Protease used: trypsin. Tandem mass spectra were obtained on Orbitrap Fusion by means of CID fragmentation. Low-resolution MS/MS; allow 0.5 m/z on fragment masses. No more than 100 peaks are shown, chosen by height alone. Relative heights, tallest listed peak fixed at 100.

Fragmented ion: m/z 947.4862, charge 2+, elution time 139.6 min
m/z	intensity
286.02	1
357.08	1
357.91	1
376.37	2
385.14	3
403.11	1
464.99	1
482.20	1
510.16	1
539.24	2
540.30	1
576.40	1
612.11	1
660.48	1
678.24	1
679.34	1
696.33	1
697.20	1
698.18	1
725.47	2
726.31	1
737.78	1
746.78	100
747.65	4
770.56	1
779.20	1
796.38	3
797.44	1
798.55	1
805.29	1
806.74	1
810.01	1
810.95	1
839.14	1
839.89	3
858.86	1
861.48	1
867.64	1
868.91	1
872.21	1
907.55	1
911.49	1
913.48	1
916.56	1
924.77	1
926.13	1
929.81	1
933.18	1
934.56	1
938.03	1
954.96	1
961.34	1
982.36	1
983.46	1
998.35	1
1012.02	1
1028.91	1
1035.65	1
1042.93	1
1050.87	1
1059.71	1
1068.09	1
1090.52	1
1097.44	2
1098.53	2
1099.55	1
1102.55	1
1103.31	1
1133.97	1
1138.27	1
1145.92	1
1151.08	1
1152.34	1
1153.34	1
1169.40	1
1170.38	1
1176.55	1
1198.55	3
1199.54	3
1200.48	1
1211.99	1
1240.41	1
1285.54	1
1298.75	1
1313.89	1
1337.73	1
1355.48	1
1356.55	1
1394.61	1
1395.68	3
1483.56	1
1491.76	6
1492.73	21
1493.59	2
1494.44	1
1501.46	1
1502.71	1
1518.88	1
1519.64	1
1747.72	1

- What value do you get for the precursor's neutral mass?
  M = (m/z − 1.00728) × 2 = 1892.958 Da.

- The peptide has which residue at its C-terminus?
  Lysine (K).

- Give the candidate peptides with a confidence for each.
  * SESVPPVTDWAWYK[TMT6plex] - high, 99%

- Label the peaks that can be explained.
  746.78,y10(2+)
1491.76,y10
1198.55,y7
796.38,y4
385.14,b4-H2O
839.89,y12(2+)